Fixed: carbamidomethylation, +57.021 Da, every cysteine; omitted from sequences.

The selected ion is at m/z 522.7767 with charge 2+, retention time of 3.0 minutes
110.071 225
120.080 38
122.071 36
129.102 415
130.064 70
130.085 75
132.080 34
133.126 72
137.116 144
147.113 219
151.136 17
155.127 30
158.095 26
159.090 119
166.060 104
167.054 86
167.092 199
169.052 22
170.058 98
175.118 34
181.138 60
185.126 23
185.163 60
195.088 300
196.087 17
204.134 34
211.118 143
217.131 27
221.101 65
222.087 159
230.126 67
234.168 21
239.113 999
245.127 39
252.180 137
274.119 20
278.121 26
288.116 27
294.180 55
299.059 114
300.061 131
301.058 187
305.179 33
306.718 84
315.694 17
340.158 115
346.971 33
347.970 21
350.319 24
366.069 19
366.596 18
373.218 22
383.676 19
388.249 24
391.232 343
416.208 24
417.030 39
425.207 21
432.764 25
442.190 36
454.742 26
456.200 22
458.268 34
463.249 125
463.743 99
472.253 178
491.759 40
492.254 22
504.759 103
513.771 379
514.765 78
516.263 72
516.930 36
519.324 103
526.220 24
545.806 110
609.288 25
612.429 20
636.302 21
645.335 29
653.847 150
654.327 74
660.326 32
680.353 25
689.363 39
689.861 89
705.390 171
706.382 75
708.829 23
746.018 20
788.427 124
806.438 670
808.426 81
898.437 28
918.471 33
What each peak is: 239.113 b2, 806.438 y7, 129.102 y1-H2O, 513.771 parent-H2O++, 391.232 y3, 110.071 imm(H), 147.113 y1, 472.253 y8++, 705.390 y6, 211.118 a2, 463.249 y8-H2O++, 788.427 y7-H2O, 340.158 b3, 519.324 y4, 463.743 y8-NH3++, 130.085 y1-NH3, 654.327 b6, 221.101 b2-H2O, 294.180 y2, 245.127 internal PF, 120.080 imm(F), 898.437 b8, 288.116 internal TGE, 217.131 internal PF-CO, 526.220 b5, 636.302 b6-H2O
Candidates: {"THTGEKPFK": "high, 99%"}
Modified residues: none
Molecular formula: C47H73N13O14
Share of listed intensity explained: 54%
Neutral mass: 1043.539 Da
Residues whose order the peaks leave open: G4-E5

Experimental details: Organism of origin: Homo sapiens. Conditions of this sample: extract: whole proteome; method: triplex SILAC (light/medium/heavy), basic reversed-phase fractionation, Q Exactive; silac mix: light lenalidomide 1 uM, medium lenalidomide 10 uM, heavy DMSO; fraction: 10. Digest: trypsin. Ion dissociation was performed by HCD.